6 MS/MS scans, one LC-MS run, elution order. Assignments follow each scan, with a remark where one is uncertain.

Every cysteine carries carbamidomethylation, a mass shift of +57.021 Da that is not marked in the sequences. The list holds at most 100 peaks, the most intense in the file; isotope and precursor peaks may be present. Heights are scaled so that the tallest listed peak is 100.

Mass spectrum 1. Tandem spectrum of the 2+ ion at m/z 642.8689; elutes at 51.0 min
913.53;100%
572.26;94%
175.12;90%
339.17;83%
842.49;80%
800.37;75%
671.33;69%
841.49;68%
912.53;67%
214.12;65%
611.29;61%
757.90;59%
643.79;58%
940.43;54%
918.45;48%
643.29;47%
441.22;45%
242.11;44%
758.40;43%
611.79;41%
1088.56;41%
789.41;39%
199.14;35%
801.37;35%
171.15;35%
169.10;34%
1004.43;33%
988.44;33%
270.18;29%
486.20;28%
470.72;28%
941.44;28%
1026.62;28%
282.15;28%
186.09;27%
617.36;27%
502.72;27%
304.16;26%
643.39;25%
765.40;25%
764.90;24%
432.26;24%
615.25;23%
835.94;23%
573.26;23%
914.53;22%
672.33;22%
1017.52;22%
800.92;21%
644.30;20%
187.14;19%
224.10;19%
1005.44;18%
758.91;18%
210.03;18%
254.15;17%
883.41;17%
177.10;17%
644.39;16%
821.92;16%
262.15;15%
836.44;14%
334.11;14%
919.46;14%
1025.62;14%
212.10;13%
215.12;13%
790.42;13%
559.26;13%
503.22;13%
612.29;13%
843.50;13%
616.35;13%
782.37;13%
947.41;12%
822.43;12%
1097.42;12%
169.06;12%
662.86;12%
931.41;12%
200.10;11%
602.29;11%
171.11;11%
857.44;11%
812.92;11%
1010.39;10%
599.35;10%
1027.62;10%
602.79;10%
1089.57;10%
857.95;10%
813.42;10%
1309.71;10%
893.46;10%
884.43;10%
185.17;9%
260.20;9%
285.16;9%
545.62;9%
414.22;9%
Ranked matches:
1) GTTLAKAVE(-h2o)AVSR [speculative, 30%]
2) another sequence or form [fair, 70%]
Annotated peaks: y1 at 175.12, b3-18 at 242.11, y2 at 262.15, y4 at 432.26, y8 at 841.49, y9 at 912.53, y10 at 1025.62

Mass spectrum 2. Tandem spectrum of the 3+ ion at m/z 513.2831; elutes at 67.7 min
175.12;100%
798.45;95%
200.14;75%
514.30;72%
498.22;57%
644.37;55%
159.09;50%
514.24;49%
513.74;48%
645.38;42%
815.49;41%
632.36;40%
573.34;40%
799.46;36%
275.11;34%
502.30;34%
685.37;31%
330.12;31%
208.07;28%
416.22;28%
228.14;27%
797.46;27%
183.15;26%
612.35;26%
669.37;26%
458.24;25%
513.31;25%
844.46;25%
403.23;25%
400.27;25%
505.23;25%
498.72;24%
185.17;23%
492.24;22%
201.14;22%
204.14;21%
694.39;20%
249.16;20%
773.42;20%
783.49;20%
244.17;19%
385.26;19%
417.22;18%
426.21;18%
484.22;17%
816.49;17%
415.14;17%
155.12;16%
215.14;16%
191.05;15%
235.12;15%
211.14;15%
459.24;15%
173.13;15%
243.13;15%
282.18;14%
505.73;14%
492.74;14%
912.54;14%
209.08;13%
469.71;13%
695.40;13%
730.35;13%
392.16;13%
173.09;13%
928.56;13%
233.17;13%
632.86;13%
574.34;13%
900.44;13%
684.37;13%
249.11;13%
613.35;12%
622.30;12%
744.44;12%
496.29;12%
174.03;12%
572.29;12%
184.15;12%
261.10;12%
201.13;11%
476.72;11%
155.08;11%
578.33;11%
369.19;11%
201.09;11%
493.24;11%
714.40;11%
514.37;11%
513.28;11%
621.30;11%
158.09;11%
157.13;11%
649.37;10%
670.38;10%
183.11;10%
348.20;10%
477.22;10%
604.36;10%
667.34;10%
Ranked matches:
1) LAE(-h2o)QAAKAEAAVVER [good, 85%]
2) another sequence or form [speculative, 15%]
Calculated mass: 1536.8260 Da
From protein: Uncharacterized protein (CHLRE_17g707900v5, A8IR98)
Order not shown by the fragments: L1-K7, V13-E14
Annotated peaks: a2 at 157.13, y1-17 at 158.09, y1 at 175.12, y3 at 403.23, y4 at 502.30, y5 at 573.34, y5 isotope at 574.34, y6 at 644.37, y6 isotope at 645.38, b7 at 694.39, b7 isotope at 695.40, y7 at 773.42, y8 at 844.46

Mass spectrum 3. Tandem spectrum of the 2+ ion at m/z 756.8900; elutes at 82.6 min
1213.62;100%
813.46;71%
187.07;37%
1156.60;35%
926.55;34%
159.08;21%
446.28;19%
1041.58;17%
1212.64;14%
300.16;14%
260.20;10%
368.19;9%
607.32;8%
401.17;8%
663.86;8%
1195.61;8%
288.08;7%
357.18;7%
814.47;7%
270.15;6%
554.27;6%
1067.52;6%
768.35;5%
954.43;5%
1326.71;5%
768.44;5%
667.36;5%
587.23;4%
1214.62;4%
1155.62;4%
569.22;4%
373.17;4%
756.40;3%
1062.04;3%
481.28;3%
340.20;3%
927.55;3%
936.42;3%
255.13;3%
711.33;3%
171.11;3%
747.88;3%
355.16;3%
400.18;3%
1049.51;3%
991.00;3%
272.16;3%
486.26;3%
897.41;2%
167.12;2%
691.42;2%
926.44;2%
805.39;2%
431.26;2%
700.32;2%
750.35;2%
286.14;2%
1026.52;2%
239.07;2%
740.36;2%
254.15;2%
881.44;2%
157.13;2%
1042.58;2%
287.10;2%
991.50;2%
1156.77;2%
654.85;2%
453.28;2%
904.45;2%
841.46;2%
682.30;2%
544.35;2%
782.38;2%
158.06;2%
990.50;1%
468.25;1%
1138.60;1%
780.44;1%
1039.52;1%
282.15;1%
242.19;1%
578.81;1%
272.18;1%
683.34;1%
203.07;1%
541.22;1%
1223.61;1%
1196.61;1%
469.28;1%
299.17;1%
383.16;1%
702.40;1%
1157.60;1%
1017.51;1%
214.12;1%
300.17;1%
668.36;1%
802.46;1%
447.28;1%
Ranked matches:
1) DALGN(-nh3)DIKAGEWLK [fair, 65%]
2) DALGDN(-nh3)IKAGEWLK [speculative, 10%]
3) another sequence or form [speculative, 25%]
Two adjacent residues could be the other way round.
Annotated peaks (first sequence): a2 at 159.08, int. LG at 171.11, b2 at 187.07, y2-18 at 242.19, y2 at 260.20, a3 at 272.16, int. WL-28 at 272.18, b3-18 at 282.15, b3 at 300.16, int. WL at 300.17, b4 at 357.18, int. LGN(-nh3)D at 383.16, y3 at 446.28, y3 isotope at 447.28, a6 at 541.22, b6 at 569.22, y10^2+ at 578.81, y11^2+ at 607.32, y12-18^2+ at 654.85, y12^2+ at 663.86, b7 at 682.30, p-18^2+ at 747.88, y7-18 at 813.46, y7-18 isotope at 814.47, b9 at 881.44, y8-18 at 926.55, y8-18 isotope at 927.55, y9-18 at 1041.58, y9-18 isotope at 1042.58, y10-18 at 1138.60, y10 at 1156.60, y10 isotope at 1157.60, y11-18 at 1195.61, y11-18 isotope at 1196.61, y11 at 1213.62, y11 isotope at 1214.62, y12 at 1326.71

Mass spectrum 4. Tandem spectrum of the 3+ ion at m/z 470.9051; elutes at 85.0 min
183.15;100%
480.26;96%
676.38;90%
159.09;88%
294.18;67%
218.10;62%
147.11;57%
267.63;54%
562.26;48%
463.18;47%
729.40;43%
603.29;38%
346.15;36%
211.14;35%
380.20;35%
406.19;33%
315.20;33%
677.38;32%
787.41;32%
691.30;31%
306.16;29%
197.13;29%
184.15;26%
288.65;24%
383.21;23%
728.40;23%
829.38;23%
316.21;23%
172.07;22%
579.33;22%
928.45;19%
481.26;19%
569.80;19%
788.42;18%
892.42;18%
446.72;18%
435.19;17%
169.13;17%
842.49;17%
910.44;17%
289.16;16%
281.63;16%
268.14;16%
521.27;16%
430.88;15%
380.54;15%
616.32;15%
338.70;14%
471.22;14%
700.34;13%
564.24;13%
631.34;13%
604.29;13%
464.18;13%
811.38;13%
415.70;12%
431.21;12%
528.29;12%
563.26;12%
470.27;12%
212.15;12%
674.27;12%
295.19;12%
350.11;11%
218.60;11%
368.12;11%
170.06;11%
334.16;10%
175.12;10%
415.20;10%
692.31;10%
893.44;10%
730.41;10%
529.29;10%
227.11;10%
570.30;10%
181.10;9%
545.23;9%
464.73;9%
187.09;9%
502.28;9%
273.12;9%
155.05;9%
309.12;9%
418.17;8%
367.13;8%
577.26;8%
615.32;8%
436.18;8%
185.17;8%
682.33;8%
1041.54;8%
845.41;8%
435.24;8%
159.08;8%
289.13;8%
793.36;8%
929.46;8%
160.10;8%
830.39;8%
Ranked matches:
1) NGTPIVEPVWFK plus an aluminium ion in place of three protons (+23.958 Da), site not determined [good, 90%]
From protein: Chlorophyll a-b binding protein, chloroplastic (Lhcb3, Q9ZSJ4)
Annotated peaks: y1 at 147.11, b2-17 at 155.05, imm(W) at 159.09, imm(W) isotope at 160.10, b2 at 172.07, b3 at 273.12, y2 at 294.18, y2 isotope at 295.19, y5^2+ at 338.70, y9^3+ at 380.20, y9^3+ isotope at 380.54, int. PVW at 383.21, y6-18^2+ at 406.19, y6^2+ at 415.20, y7^2+ at 464.73, y3 at 480.26, y3 isotope at 481.26, y8^2+ at 521.27, y9^2+ at 569.80, y9^2+ isotope at 570.30, y4 at 579.33, y5 at 676.38, y5 isotope at 677.38, y6-18 at 811.38, y6 at 829.38, y6 isotope at 830.39, y7-18 at 910.44, y7 at 928.45, y7 isotope at 929.46, y8 at 1041.54

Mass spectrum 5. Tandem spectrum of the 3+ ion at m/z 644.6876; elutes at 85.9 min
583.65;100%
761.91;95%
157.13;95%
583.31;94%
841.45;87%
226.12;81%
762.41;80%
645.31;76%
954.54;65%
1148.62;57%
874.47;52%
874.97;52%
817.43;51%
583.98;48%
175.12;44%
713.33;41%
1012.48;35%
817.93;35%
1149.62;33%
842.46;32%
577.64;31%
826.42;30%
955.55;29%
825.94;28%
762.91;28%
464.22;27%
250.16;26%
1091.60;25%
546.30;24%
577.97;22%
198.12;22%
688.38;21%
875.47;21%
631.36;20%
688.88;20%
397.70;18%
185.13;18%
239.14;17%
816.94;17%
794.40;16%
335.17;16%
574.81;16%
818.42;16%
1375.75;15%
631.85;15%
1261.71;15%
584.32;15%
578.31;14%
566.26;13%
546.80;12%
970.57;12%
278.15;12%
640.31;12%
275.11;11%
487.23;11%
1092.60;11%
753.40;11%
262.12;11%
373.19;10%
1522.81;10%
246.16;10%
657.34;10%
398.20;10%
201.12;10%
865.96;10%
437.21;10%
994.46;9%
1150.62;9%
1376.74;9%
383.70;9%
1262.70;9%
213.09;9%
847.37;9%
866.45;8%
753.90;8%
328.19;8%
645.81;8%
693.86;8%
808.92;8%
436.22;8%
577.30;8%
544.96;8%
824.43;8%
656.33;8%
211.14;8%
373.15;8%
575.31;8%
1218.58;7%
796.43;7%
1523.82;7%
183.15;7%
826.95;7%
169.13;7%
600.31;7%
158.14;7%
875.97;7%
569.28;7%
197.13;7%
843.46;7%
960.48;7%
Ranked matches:
1) AIPQFNLGHLE(-h2o)QLDKAR [tentative, 55%]
2) AIPQFNLGHLEQLD(-h2o)KAR [speculative, 35%]
3) another sequence or form [speculative, 10%]
Same sequence; the site is what is uncertain.
From protein: Protoporphyrinogen oxidase (Ppx1, Q9T0P9)
Annotated peaks (first sequence): a2 at 157.13, a2 isotope at 158.14, y1 at 175.12, int. IP-28 at 183.15, b2 at 185.13, int. PQ-28 at 198.12, int. IP at 211.14, int. PQ at 226.12, y2 at 246.16, int. FN at 262.12, int. PQF at 373.19, int. PQFN at 487.23, b10^2+ at 546.30, b10^2+ isotope at 546.80, y10^2+ at 574.81, y10^2+ isotope at 575.31, y15^3+ at 583.31, y15^3+ isotope at 583.65, y15^3+ 2nd isotope at 583.98, y15^3+ 3rd isotope at 584.32, int. PQFNL at 600.31, y11^2+ at 631.36, y11^2+ isotope at 631.85, b12-17^2+ at 657.34, y12^2+ at 688.38, y12^2+ isotope at 688.88, y13-17^2+ at 753.40, y13-17^2+ isotope at 753.90, y13^2+ at 761.91, y13^2+ isotope at 762.41, y13^2+ 2nd isotope at 762.91, y14-18^2+ at 816.94, y14-17^2+ at 817.43, y14-17^2+ isotope at 817.93, y14-17^2+ 2nd isotope at 818.42, b8-17 at 824.43, y14^2+ at 825.94, b8 at 841.45, b8 isotope at 842.46, b8 2nd isotope at 843.46, y15-17^2+ at 865.96, y15-17^2+ isotope at 866.45, y15^2+ at 874.47, y15^2+ isotope at 874.97, y15^2+ 2nd isotope at 875.47, y15^2+ 3rd isotope at 875.97, y8 at 954.54, y8 isotope at 955.55, b10 at 1091.60, b10 isotope at 1092.60, y10 at 1148.62, y10 isotope at 1149.62, y10 2nd isotope at 1150.62, y11 at 1261.71, y11 isotope at 1262.70, y12 at 1375.75, y12 isotope at 1376.74, y13 at 1522.81, y13 isotope at 1523.82

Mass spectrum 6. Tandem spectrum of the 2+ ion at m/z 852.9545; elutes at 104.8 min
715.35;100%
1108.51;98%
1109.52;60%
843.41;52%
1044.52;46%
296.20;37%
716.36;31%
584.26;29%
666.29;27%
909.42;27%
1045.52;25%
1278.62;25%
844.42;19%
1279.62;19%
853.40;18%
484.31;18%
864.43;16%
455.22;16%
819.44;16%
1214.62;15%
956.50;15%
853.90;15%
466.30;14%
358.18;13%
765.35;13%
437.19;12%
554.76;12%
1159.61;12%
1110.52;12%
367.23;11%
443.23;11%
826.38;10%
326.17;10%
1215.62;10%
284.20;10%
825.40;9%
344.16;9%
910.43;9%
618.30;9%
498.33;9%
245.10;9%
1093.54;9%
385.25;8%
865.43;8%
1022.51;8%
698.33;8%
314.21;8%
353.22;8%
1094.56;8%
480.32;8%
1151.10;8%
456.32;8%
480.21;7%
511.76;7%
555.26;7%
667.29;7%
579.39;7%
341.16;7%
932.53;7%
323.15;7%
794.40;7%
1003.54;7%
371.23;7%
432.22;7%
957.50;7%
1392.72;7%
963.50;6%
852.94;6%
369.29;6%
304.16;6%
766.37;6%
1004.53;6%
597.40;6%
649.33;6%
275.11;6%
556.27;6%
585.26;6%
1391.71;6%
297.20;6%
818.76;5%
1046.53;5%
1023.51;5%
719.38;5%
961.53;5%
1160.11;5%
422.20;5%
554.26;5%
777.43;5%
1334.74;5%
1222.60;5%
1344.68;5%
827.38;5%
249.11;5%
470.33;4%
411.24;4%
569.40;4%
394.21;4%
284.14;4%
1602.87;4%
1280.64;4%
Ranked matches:
1) VTLLGIPM(ox)VVWW(diox)DK [fair, 80%]
2) another sequence or form [speculative, 20%]
Annotated peaks: int. LLG at 284.20, b3-18 at 296.20, b3-18 isotope at 297.20, b3 at 314.21, int. PM(ox)V at 344.16, int. IPM(ox) at 358.18, int. TLLG at 385.25, int. PM(ox)VV at 443.23, a5 at 456.32, b5-18 at 466.30, y3 at 480.21, b5 at 484.31, y8^2+ at 554.76, y8^2+ isotope at 555.26, a6 at 569.40, b6-18 at 579.39, b6 at 597.40, y4 at 666.29, y4 isotope at 667.29, y5 at 765.35, y6 at 864.43, y6 isotope at 865.43, y8-64 at 1044.52, y8-64 isotope at 1045.52, y8-64 2nd isotope at 1046.53, y8 at 1108.51, y8 isotope at 1109.52, y8 2nd isotope at 1110.52, y10-64 at 1214.62, y10-64 isotope at 1215.62, y10 at 1278.62, y10 isotope at 1279.62, y11 at 1391.71, y11 isotope at 1392.72

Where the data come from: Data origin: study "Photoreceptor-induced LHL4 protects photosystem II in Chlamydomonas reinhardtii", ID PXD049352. The sample is from Chlamydomonas reinhardtii. Proteolysis: trypsin. Instrument | Orbitrap Exploris 480.